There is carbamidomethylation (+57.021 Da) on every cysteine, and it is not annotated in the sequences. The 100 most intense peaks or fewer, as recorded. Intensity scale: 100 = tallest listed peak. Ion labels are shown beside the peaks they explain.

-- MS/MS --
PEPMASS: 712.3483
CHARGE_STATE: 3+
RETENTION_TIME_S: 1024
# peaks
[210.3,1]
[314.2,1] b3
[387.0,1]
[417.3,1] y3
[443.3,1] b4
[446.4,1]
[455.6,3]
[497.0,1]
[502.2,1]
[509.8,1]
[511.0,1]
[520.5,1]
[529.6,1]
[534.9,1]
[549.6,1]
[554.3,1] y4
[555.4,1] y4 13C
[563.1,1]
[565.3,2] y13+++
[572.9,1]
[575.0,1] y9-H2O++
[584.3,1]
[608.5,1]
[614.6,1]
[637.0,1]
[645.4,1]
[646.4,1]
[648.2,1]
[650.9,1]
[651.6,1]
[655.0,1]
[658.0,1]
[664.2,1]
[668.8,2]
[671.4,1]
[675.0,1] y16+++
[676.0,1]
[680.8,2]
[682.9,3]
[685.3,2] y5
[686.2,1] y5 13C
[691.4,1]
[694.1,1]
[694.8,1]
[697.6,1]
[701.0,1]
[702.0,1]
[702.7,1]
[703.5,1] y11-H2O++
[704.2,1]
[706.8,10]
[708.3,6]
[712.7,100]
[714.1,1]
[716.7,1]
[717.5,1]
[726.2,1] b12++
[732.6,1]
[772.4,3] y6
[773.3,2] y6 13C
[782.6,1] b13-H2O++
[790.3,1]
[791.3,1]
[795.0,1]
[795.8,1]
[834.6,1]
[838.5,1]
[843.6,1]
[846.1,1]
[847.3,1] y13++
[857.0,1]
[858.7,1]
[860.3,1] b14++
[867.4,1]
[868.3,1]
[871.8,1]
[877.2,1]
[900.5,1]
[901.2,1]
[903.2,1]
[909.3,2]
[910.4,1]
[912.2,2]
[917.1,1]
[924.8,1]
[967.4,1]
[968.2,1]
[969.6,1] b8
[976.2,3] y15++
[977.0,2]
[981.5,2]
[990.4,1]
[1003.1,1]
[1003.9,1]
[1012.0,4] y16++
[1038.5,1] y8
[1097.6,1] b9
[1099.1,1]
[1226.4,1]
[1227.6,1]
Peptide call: LAEELRQEQEHSMHIER
Probability correct: 99%
Modified residues: none | Chemical formula: C88H143N29O31S | Calculated monoisotopic mass: 2134.0225 Da | Matched intensity: 15% | Cleavages seen: 10 of 16 | Residues the ladder does not order: L5-E8, E10-H11, I15-R17

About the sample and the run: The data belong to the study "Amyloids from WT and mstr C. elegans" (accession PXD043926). The biological material was derived from Caenorhabditis elegans. Sample conditions: strain: N2; genotype: wild type; material: whole worms; time: young adult; extract: amyloid enrichment (water-recovered, NaCl-precipitated insoluble fraction). Peptides were produced with trypsin as the protease. Instrument = Orbitrap Fusion Lumos; fragmentation = HCD. Fragments were measured at unit resolution, so match them within 0.5 m/z.